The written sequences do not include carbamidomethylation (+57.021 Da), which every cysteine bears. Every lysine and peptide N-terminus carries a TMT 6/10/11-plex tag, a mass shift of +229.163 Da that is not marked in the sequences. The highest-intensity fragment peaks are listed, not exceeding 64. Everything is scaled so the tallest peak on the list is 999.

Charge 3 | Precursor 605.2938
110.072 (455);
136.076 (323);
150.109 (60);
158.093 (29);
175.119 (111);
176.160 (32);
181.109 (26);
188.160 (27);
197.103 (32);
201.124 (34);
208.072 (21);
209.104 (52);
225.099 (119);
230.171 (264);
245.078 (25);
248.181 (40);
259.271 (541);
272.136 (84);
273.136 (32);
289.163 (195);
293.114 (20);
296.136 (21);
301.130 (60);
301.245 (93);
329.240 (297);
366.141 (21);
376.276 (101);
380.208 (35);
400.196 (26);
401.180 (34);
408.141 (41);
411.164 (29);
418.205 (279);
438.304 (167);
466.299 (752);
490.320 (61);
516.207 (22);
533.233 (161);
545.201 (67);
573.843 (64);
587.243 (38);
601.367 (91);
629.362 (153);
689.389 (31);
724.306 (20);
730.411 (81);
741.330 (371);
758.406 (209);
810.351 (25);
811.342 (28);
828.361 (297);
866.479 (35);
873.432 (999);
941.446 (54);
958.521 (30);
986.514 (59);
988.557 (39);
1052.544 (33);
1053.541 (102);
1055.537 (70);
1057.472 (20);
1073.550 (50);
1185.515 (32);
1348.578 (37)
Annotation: y1 +R at 175.12, y2 +N at 289.16, y3 +E at 418.21, y4 +D at 533.23, y6 +HA at 741.33, y7 +S at 828.36, y8 +I at 941.45, y10 +ED at 1185.52, y11 +Y at 1348.58, b1 +V at 329.24, b2 +H at 466.30, b3 +Y at 629.36, b4 +E at 758.41, b5 +D at 873.43, b6 +I at 986.51, b7 +S at 1073.55, y1-NH3 at 158.09, y2-NH3 at 272.14, y3-H2O at 400.20, y3-NH3 at 401.18, y4-NH3 at 516.21, y5-NH3 at 587.24, y6-NH3 at 724.31, y7-H2O at 810.35, y7-NH3 at 811.34, b7-H2O at 1055.54, a1 at 301.25, a2 at 438.30, a3 at 601.37, a4 at 730.41, a6 at 958.52, internal HA-CO at 181.11, internal SH-CO at 197.10, internal IS at 201.12, internal HA at 209.10, internal SH at 225.10, internal ED at 245.08, internal HY-CO at 273.14, internal YE at 293.11, internal SHA at 296.14, internal HY at 301.13, internal YED at 408.14, internal SHAD at 411.16, internal HYED at 545.20, imm(H) at 110.07, imm(Y) at 136.08, intact tag at 230.17
Match: VHYEDISHADENR - confident, 99%
Modifications: only the fixed ones
Molecular formula: C74[13C]4H117N22[15N]O27
Calculated mass: 1812.8594 Da
Explained intensity: 84%
Backbone bonds with an ion: 11 of 12
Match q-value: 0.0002
Measured neutral mass: 1812.860 Da
Order not fixed by the main ion series: H8-A9

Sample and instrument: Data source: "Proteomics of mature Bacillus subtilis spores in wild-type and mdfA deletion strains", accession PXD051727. Sample from Bacillus subtilis PY79. Conditions of this sample: strain: PY79; material: mature spores; extract: high pH reversed-phase peptide fraction; fraction: 1. Proteins were proteolysed with trypsin. Tandem mass spectra were obtained on Orbitrap Fusion.